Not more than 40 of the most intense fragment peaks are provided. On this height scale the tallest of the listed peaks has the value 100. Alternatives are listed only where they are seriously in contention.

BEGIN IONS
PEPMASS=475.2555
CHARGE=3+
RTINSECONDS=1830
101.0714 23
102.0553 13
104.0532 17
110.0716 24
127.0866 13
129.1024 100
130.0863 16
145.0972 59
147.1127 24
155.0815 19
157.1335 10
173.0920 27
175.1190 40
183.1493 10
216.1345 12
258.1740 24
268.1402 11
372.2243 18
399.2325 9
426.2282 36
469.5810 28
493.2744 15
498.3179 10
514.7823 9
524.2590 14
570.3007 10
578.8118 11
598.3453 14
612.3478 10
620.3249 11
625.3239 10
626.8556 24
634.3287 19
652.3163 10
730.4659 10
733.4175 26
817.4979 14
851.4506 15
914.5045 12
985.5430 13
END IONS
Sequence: (pyro)-QRQQQQEALRR
Estimated probability: 99%
Mods: cyclisation to pyroglutamate on the N-terminus | Mass error: +0.5 ppm | Share of listed intensity explained: 27% | Backbone bonds with an ion: 6 of 10 | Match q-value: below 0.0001 | Residues the ladder does not order: Q1-R2, Q6-E7, A8-R10
Peak identities: 101.0714: immonium Q | 102.0553: immonium E | 175.1190: y_1 | 258.1740: y_4(2+) | 268.1402: b_2 | 469.5810: precursor-NH3(3+) | 498.3179: y_4-NH3 | 514.7823: y_8(2+) | 524.2590: b_4 | 570.3007: y_9-NH3(2+) | 578.8118: y_9(2+) | 625.3239: b_10(2+) | 652.3163: b_5

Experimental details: The study's record names Homo sapiens and Mus musculus. Protease for the digest: trypsin. Instrument: Q Exactive.